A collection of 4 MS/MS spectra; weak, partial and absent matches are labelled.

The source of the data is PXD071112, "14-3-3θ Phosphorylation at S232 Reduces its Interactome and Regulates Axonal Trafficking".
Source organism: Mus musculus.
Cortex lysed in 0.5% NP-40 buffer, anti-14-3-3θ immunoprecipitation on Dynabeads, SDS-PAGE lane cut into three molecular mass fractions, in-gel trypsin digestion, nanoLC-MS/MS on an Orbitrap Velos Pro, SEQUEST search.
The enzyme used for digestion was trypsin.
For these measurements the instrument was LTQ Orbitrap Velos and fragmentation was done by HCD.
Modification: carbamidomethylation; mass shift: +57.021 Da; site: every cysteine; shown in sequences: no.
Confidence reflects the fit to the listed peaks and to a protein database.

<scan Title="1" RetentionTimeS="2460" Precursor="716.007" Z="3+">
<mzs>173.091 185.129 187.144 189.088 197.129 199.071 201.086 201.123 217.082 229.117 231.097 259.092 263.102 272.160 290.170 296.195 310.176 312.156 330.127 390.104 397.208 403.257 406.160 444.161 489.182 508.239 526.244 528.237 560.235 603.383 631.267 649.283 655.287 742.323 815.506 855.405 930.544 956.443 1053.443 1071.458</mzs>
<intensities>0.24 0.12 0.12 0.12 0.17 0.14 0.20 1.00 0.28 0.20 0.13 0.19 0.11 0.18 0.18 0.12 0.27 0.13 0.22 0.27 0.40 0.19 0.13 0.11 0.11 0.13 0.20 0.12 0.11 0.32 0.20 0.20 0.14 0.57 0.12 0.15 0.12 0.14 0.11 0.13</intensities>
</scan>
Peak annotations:
- 310.18: y2 +YK
- 397.21: y3 +S
- 526.24: y4 +E
- 655.29: y5 +E
- 742.32: y6 +S
- 855.41: y7 +L
- 956.44: y8 +T
- 173.09: b2 +TA
- 649.28: b6
- 508.24: y4-18
- 560.24: b5-18
- 631.27: b6-18
- 330.13: internal DE[Methyl]A
- 406.16: internal FDE[Methyl]
Matches:
  TAFDE[Methyl]AIAELDTLSEESYK	weak, 60%
  TAFD[Methyl]EAIAELDTLSEESYK	very weak, 25%
The peaks do not settle the modification site.

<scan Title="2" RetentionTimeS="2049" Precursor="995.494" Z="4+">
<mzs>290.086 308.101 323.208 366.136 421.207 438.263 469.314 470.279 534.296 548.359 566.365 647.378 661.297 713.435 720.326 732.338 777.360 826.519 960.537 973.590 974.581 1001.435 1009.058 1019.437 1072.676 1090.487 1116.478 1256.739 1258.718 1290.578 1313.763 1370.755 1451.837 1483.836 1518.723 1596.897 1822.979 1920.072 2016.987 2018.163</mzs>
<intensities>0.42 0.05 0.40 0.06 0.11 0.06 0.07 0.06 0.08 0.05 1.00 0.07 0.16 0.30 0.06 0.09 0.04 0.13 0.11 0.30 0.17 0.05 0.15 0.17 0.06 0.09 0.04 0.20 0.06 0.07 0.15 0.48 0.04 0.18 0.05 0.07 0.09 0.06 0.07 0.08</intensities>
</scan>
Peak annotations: none made
Matches: none found

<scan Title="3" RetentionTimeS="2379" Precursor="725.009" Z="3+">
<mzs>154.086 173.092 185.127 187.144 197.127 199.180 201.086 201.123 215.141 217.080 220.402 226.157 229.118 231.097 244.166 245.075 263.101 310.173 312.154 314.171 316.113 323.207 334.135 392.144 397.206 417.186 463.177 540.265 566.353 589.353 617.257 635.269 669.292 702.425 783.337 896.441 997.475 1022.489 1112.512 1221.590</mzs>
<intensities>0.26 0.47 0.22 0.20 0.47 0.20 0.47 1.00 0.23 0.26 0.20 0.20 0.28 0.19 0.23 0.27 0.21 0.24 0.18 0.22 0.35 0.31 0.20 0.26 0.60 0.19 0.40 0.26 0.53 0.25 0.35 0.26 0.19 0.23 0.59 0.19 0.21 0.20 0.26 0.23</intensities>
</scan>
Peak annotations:
- 310.17: y2 +YK
- 397.21: y3 +S
- 540.27: y4 +E[Methyl]
- 783.34: y6 +NE
- 896.44: y7 +L
- 997.48: y8 +T
- 1112.51: y9 +D
- 173.09: b2 +TA
- 635.27: b6
- 617.26: b6-18
- 314.17: internal EAI
- 316.11: internal DEA
- 392.14: internal FDE
- 463.18: internal AFDE
Matches:
  TAFDEAIAELDTLNEE[Methyl]SYK	strong, 85%

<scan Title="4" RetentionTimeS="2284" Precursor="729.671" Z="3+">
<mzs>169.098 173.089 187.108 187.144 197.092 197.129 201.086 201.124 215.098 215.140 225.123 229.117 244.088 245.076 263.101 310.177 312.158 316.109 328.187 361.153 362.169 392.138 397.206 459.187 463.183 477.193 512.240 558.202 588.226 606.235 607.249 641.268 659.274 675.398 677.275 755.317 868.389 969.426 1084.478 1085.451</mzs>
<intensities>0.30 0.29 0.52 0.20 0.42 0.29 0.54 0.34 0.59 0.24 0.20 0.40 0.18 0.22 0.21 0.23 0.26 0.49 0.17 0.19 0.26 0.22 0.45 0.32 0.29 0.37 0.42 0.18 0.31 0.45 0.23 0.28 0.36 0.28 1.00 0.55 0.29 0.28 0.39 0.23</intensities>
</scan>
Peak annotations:
- 310.18: y2 +YK
- 397.21: y3 +S
- 512.24: y4 +D
- 641.27: y5 +E
- 755.32: y6 +N
- 868.39: y7 +L
- 1084.48: y9 +DT
- 215.10: b2 +[Acetyl]-TA
- 362.17: b3 +F
- 477.19: b4 +D
- 606.24: b5 +E
- 677.28: b6 +A
- 197.09: b2-18
- 459.19: b4-18
- 588.23: b5-18
- 659.27: b6-18
- 187.11: a2
- 187.14: internal TL-28
- 197.13: internal TL-18
- 201.09: internal EA
- 201.12: internal LD-28
- 215.14: internal TL
- 229.12: internal LD
- 245.08: internal DE
- 263.10: internal FD
- 316.11: internal DEA
- 463.18: internal AFDE
Matches:
  [Acetyl]-TAFDEAIAELDTLNEDSYK	strong, 90%